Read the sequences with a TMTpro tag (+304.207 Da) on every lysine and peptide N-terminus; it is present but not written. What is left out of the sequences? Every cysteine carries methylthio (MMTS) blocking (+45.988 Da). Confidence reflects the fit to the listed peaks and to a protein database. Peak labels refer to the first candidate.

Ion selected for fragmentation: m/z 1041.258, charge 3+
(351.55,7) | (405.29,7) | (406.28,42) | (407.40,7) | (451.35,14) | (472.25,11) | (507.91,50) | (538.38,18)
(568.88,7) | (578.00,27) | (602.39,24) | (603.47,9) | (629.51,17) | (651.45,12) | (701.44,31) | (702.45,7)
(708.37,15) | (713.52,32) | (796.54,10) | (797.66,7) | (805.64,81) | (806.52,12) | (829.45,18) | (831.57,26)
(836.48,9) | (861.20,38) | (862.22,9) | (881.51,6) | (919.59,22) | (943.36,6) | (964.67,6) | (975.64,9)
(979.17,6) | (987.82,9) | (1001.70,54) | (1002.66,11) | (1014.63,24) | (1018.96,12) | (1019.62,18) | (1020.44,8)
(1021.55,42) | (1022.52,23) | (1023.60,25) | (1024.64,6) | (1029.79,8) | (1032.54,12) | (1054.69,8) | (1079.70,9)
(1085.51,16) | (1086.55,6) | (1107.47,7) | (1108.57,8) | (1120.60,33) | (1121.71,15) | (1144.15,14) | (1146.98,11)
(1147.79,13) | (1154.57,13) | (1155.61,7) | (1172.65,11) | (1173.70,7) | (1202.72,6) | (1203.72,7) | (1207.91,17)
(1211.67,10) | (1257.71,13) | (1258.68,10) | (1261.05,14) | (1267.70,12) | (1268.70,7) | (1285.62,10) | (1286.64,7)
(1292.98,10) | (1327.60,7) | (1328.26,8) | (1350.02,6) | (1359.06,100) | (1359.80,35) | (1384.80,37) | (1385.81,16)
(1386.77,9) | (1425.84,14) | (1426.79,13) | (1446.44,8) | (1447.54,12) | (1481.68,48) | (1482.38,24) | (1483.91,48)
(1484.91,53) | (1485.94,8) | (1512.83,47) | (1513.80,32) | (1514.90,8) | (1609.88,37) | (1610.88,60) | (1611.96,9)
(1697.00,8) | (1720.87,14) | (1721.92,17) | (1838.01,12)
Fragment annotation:
ion	m/z
y1 +K	451.35
y2 +S	538.38
y3 +L	651.45
y4 +G	708.37
y5 +Q	836.48
y6 +Q	964.67
y7 +G	1021.55
y8 +V	1120.60
y9 +H	1257.71
y9 2+	629.51
y11 +PA	1425.84
y11 2+	713.52
y16 2+	975.64
y17 2+ +S	1018.96
y18 2+ +A	1054.69
y20 2+ +NA	1146.98
y22 2+ +VQ	1261.05
y24 2+ +PV	1359.06
b1 +T	406.28
b3 +PV	602.39
b4 +V	701.44
b5 +Q	829.45
b7 +NA	1014.63
b7 2+	507.91
b8 +A	1085.51
b9 +S	1172.65
b10 +I	1285.62
b11 +V	1384.80
b14 +QPS	1697.00
b17 2+ +PAH	1001.70
b19 2+ +VG	1079.70
b21 2+ +QQ	1207.91
b23 2+ +GL	1292.98
y14-NH3	1720.87
b9-H2O	1154.57
b10-H2O	1267.70
b13-H2O 2+ or y13-H2O 2+	796.54
y13 2+ or b13 2+	805.64
y12 or b12	1512.83
y13 or b13	1609.88
b1 isotope	407.40
b3 isotope	603.47
b4 isotope	702.45
y7 isotope	1022.52
b8 isotope	1086.55
y8 isotope	1121.71
b9 isotope	1173.70
y9 isotope	1258.68
b10 isotope	1286.64
b11 isotope	1385.81
y11 isotope	1426.79
y14-NH3 isotope	1721.92
Rank 1: TPVVQNAASIVQPSPAHVGQQGLSK (99%)
Bond coverage: 19 of 24
Protein's organism: Homo sapiens
Neutral mass: 3120.752 Da
Order taken from the database: P2-V3, N6-A7, Q12-S14, P15-A16

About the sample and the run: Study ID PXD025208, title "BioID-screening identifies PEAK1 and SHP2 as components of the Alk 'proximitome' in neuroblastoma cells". The sample material stems from Homo sapiens. Protease: trypsin. Fragmentation by CID; spectra measured on Orbitrap Fusion Lumos. Fragment m/z values are accurate only to about 0.5.